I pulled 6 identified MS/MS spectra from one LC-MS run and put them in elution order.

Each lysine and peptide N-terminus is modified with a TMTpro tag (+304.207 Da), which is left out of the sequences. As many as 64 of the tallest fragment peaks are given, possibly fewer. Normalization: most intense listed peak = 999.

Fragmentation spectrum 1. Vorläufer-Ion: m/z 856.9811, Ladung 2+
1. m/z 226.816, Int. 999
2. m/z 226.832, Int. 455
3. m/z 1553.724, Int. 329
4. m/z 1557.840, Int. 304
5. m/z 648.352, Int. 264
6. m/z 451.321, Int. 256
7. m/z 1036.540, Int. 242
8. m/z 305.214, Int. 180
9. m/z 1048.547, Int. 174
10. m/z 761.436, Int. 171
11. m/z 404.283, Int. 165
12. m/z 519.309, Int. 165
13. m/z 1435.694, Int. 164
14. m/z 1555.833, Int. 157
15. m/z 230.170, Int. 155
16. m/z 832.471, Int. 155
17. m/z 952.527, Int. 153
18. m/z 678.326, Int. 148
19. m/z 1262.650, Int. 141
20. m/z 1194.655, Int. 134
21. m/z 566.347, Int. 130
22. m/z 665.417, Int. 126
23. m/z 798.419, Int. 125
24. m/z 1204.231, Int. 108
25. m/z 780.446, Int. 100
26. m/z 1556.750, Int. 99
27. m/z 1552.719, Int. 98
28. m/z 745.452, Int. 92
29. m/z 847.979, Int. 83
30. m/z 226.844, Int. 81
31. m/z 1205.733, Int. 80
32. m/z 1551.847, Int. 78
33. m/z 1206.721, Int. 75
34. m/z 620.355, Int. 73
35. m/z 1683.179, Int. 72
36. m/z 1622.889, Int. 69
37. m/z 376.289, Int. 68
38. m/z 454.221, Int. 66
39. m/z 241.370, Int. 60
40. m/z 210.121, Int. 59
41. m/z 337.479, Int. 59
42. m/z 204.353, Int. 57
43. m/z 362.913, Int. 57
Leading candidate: VDEIATDVDK
Chance of being right: 0.99
Could also be: none close
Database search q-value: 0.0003 | Measured neutral mass: 1711.948 Da
Identified fragments:
| m/z | ion |
|---|---|
| 451.321 | y1 |
| 566.347 | y2 |
| 665.417 | y3 |
| 780.446 | y4 |
| 952.527 | y6 |
| 1194.655 | y8 |
| 404.283 | b1 |
| 519.309 | b2 |
| 648.352 | b3 |
| 761.436 | b4 |
| 832.471 | b5 |
| 1048.547 | b7 |
| 1262.650 | b9 |
| 376.289 | a1 |
| 620.355 | a3 |
| 847.979 | precursor-H2O²⁺ |
| 305.214 | whole tag |

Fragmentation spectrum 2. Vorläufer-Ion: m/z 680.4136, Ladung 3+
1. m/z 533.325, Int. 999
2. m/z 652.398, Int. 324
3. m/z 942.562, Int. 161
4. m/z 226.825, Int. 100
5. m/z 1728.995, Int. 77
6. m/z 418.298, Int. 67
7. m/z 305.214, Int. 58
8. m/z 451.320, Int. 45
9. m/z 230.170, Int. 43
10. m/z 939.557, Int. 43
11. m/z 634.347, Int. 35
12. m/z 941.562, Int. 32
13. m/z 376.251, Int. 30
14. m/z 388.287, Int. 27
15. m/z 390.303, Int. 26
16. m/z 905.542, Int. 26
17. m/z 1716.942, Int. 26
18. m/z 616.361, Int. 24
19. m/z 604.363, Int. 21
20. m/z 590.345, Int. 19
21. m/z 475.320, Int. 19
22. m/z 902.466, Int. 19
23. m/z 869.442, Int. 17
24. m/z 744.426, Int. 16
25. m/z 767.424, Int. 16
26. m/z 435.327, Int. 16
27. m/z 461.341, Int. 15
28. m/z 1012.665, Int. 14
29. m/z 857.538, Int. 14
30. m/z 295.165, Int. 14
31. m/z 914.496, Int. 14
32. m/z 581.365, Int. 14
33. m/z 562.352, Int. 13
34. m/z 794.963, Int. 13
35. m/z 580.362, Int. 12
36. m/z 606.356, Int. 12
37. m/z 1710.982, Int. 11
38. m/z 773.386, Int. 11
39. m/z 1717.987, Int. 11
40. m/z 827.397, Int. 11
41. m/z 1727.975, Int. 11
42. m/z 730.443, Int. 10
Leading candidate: AVEYFLKEK
Chance of being right: 0.90
Could also be: none close
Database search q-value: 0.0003 | Measured neutral mass: 2038.219 Da
Identified fragments:
| m/z | ion |
|---|---|
| 451.320 | y1 |
| 580.362 | y2 |
| 1012.665 | y3 |
| 376.251 | b1 |
| 475.320 | b2 |
| 604.363 | b3 |
| 767.424 | b4 |
| 914.496 | b5 |
| 730.443 | b7²⁺ |
| 794.963 | b8²⁺ |
| 562.352 | y2-H2O |
| 305.214 | whole tag |

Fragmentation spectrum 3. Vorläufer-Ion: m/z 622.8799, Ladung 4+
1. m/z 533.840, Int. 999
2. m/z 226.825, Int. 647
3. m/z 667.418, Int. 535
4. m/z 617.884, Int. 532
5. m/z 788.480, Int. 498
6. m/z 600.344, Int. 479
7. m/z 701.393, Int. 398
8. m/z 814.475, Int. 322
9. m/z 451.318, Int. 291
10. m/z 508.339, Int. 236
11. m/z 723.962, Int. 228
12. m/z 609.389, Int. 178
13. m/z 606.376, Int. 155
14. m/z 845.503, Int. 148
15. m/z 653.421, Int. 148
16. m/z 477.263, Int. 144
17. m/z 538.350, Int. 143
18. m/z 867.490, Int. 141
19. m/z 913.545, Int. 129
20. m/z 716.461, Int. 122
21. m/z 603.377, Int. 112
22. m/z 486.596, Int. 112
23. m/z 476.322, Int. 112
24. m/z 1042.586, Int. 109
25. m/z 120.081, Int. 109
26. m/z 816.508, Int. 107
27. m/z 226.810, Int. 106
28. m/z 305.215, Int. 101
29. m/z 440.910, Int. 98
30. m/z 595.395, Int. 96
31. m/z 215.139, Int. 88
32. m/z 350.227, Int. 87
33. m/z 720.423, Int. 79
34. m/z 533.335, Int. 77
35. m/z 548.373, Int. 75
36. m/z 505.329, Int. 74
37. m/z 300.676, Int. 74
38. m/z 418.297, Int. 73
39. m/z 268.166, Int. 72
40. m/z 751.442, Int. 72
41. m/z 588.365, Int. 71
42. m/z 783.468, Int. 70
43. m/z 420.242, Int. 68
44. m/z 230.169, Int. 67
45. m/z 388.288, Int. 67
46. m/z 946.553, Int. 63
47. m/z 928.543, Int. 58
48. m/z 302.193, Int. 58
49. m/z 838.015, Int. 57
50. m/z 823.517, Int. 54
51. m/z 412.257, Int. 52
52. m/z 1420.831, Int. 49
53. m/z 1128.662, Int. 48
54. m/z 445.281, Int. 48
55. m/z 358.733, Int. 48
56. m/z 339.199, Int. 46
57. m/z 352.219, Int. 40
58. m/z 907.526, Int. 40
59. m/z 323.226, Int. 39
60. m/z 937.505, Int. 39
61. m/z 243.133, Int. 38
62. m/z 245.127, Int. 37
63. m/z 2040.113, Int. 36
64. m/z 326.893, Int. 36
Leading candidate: DLTKPAVLEVITPTQVR
Chance of being right: 0.99
Could also be: none close
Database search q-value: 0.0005 | Measured neutral mass: 2487.490 Da
Identified fragments:
| m/z | ion |
|---|---|
| 600.344 | y5 |
| 300.676 | y5²⁺ |
| 701.393 | y6 |
| 814.475 | y7 |
| 913.545 | y8 |
| 1042.586 | y9 |
| 420.242 | b1 |
| 533.840 | b4²⁺ |
| 617.884 | b6²⁺ |
| 667.418 | b7²⁺ |
| 723.962 | b8²⁺ |
| 788.480 | b9²⁺ |
| 838.015 | b10²⁺ |
| 505.329 | a2 |
| 606.376 | a3 |
| 215.139 | int LT |
| 243.133 | int LE |
| 268.166 | int PAV |
| 305.215 | whole tag |

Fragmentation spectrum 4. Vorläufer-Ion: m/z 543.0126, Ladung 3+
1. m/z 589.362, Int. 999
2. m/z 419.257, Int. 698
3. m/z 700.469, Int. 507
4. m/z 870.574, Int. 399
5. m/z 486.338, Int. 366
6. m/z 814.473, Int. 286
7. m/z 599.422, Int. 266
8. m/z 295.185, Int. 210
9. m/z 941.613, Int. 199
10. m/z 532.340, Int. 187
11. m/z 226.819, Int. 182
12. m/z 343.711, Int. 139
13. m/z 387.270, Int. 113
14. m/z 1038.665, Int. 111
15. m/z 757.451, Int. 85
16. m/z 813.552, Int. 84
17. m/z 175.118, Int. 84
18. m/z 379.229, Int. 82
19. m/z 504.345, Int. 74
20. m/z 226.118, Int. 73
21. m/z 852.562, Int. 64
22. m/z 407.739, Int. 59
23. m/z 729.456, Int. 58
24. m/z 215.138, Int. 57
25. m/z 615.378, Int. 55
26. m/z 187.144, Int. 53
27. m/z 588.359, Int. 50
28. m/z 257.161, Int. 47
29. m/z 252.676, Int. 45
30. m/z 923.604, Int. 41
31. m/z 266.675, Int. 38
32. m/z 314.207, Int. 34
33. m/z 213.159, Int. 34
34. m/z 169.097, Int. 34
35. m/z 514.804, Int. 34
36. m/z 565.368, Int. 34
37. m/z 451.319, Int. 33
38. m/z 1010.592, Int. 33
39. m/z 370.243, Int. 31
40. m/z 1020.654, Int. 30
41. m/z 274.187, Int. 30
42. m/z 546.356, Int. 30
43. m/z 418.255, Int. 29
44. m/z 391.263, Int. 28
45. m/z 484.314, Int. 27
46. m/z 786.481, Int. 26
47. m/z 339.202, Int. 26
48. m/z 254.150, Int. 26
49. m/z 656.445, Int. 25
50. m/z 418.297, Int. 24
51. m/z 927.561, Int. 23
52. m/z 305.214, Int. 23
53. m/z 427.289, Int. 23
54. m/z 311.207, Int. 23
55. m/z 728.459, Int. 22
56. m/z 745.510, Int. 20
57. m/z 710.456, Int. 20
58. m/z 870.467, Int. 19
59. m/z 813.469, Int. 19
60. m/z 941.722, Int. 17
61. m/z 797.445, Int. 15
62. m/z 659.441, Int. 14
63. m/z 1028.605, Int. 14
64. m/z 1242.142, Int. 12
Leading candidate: NIGPAGLTIVIVR
Chance of being right: 0.99
Could also be: none close
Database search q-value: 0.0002 | Measured neutral mass: 1626.016 Da
Identified fragments:
| m/z | ion |
|---|---|
| 175.118 | y1 |
| 274.187 | y2 |
| 387.270 | y3 |
| 486.338 | y4 |
| 599.422 | y5 |
| 700.469 | y6 |
| 813.552 | y7 |
| 870.574 | y8 |
| 941.613 | y9 |
| 1038.665 | y10 |
| 419.257 | b1 |
| 532.340 | b2 |
| 589.362 | b3 |
| 757.451 | b5 |
| 814.473 | b6 |
| 927.561 | b7 |
| 1028.605 | b8 |
| 257.161 | y2-NH3 |
| 370.243 | y3-NH3 |
| 852.562 | y8-H2O |
| 923.604 | y9-H2O |
| 1020.654 | y10-H2O |
| 797.445 | b6-NH3 |
| 1010.592 | b8-H2O |
| 391.263 | a1 |
| 504.345 | a2 |
| 729.456 | a5 |
| 786.481 | a6 |
| 169.097 | int PA |
| 187.144 | int LT-CO |
| 213.159 | int IV |
| 215.138 | int LT |
| 226.118 | int GPA |
| 314.207 | int TIV |
| 339.202 | int IGPA |
| 427.289 | int LTIV |
| 305.214 | whole tag |

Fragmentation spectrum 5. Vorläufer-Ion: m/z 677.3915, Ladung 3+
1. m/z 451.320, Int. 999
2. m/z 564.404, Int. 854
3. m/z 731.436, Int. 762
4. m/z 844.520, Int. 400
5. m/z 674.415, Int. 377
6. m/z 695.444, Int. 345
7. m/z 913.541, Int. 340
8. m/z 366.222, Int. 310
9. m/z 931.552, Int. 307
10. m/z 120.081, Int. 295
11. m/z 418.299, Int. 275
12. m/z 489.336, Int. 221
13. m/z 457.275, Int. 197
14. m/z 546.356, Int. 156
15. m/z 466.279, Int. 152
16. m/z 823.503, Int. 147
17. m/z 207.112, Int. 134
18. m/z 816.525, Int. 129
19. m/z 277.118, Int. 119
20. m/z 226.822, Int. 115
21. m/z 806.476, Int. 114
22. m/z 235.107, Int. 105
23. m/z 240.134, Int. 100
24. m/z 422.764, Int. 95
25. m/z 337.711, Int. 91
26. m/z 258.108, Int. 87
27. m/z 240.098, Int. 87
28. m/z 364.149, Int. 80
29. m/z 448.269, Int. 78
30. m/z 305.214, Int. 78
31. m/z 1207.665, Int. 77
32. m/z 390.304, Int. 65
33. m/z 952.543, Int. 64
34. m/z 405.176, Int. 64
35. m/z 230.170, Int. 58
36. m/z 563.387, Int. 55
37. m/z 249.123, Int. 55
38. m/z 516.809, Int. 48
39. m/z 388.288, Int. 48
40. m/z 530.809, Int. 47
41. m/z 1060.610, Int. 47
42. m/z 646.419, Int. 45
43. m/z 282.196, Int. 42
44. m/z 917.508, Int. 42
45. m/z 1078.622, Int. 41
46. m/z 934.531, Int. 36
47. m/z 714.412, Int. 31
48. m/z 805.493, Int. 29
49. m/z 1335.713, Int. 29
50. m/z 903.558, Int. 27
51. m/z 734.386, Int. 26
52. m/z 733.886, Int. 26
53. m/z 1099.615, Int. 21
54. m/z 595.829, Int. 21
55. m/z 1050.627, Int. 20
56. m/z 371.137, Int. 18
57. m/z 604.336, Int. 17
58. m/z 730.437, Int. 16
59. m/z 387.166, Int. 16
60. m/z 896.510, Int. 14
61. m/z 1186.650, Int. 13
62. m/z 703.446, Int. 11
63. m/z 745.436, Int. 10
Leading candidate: IAGQGLSFEQMLK
Chance of being right: 0.99
Could also be: none close
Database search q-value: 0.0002 | Measured neutral mass: 2029.153 Da
Identified fragments:
| m/z | ion |
|---|---|
| 451.320 | y1 |
| 564.404 | y2 |
| 695.444 | y3 |
| 823.503 | y4 |
| 952.543 | y5 |
| 1099.615 | y6 |
| 1186.650 | y7 |
| 418.299 | b1 |
| 489.336 | b2 |
| 546.356 | b3 |
| 674.415 | b4 |
| 731.436 | b5 |
| 844.520 | b6 |
| 931.552 | b7 |
| 1078.622 | b8 |
| 1207.665 | b9 |
| 1335.713 | b10 |
| 805.493 | y4-H2O |
| 806.476 | y4-NH3 |
| 934.531 | y5-H2O |
| 714.412 | b5-NH3 |
| 913.541 | b7-H2O |
| 1060.610 | b8-H2O |
| 390.304 | a1 |
| 646.419 | a4 |
| 703.446 | a5 |
| 816.525 | a6 |
| 903.558 | a7 |
| 1050.627 | a8 |
| 207.112 | int SF-CO |
| 235.107 | int SF |
| 240.098 | int EQ-H2O |
| 249.123 | int FE-CO |
| 258.108 | int EQ |
| 277.118 | int FE |
| 364.149 | int SFE |
| 387.166 | int FEQ-H2O |
| 405.176 | int FEQ |
| 120.081 | F immonium |
| 305.214 | whole tag |

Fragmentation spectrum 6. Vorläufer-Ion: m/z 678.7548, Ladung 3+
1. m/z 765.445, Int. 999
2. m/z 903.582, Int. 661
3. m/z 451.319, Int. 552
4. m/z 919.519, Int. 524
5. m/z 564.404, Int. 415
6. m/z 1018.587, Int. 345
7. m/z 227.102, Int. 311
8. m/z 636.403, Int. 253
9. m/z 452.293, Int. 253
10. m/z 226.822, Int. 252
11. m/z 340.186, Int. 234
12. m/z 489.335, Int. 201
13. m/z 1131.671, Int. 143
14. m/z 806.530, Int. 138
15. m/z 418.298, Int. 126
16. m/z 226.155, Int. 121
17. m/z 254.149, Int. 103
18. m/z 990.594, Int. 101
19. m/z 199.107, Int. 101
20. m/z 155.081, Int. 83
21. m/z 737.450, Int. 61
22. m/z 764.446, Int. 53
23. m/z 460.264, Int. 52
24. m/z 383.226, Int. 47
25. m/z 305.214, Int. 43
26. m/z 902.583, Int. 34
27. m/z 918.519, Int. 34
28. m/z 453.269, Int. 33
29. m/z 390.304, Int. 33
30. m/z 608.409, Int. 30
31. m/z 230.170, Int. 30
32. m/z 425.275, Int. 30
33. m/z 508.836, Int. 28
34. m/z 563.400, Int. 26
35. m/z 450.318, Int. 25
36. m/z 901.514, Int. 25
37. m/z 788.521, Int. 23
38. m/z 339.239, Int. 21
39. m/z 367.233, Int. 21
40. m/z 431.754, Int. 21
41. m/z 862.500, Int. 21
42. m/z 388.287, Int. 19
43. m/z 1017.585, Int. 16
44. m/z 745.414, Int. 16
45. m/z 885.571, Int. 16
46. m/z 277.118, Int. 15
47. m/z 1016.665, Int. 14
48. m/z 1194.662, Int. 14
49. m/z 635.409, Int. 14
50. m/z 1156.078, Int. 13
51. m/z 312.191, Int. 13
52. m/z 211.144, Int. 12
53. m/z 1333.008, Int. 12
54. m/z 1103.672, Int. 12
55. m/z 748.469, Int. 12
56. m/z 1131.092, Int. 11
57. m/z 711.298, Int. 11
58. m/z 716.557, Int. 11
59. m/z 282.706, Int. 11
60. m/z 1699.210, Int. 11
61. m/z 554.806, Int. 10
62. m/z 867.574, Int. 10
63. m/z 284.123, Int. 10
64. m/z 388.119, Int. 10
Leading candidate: LAFEPGVIPELLK
Chance of being right: 0.99
Could also be: none close
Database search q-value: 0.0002 | Measured neutral mass: 2033.243 Da
Identified fragments:
| m/z | ion |
|---|---|
| 451.319 | y1 |
| 564.404 | y2 |
| 282.706 | y2²⁺ |
| 806.530 | y4 |
| 903.582 | y5 |
| 452.293 | y5²⁺ |
| 1016.665 | y6 |
| 508.836 | y6²⁺ |
| 635.409 | y9²⁺ |
| 418.298 | b1 |
| 489.335 | b2 |
| 636.403 | b3 |
| 765.445 | b4 |
| 862.500 | b5 |
| 919.519 | b6 |
| 1018.587 | b7 |
| 1131.671 | b8 |
| 788.521 | y4-H2O |
| 885.571 | y5-H2O |
| 901.514 | b6-H2O |
| 390.304 | a1 |
| 608.409 | a3 |
| 737.450 | a4 |
| 990.594 | a7 |
| 1103.672 | a8 |
| 155.081 | int PG |
| 199.107 | int EP-CO |
| 211.144 | int IP |
| 227.102 | int EP |
| 254.149 | int PGV |
| 277.118 | int FE |
| 284.123 | int EPG |
| 340.186 | int IPE |
| 367.233 | int PGVI |
| 453.269 | int IPEL |
| 305.214 | whole tag |

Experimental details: Peptides were generated by digestion with trypsin. The instrument was Orbitrap Fusion Lumos.